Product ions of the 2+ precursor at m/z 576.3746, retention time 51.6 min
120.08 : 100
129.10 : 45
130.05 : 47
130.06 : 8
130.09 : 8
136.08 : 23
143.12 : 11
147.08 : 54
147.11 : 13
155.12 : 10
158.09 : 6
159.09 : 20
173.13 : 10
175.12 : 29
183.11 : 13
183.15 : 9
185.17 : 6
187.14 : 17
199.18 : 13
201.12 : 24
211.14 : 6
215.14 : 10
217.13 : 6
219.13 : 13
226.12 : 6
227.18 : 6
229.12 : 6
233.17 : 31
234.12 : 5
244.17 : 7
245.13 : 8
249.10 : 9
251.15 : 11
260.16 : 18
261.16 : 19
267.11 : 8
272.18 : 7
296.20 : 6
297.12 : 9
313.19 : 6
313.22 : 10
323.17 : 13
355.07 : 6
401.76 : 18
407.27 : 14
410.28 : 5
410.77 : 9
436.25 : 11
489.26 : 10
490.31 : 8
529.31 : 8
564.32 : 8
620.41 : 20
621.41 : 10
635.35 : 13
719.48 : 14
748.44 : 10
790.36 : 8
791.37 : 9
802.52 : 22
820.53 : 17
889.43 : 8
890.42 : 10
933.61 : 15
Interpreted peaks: 201.12 -> y2-H2O; 802.52 -> b8-H2O; 620.41 -> b6; 401.76 -> b8-H2O 2+; 820.53 -> b8; 933.61 -> b9; 719.48 -> b7; 219.13 -> y2; 313.22 -> b3; 410.77 -> b8 2+; 296.20 -> b3-NH3; 410.28 -> b4
Candidate peptides:
1) KLAPPLVTLLS - confident
PTMs: none
Molecular formula: C55H98N12O14
Mass error: +1.8 ppm
Cleavages seen: 6 of 10
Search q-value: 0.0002
Specificity: one end was not made by the enzyme
Stretches of unproven order: K1-A3, P5-L6, L10-S11

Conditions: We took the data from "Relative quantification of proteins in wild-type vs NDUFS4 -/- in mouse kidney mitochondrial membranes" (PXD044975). Organism(s): Mus musculus. The sample: material: kidney mitochondrial membranes; genotype: wild type; health: healthy; time: age 4-5 weeks. Protein cleavage by trypsin. Note that the data were acquired on Q Exactive HF with HCD fragmentation.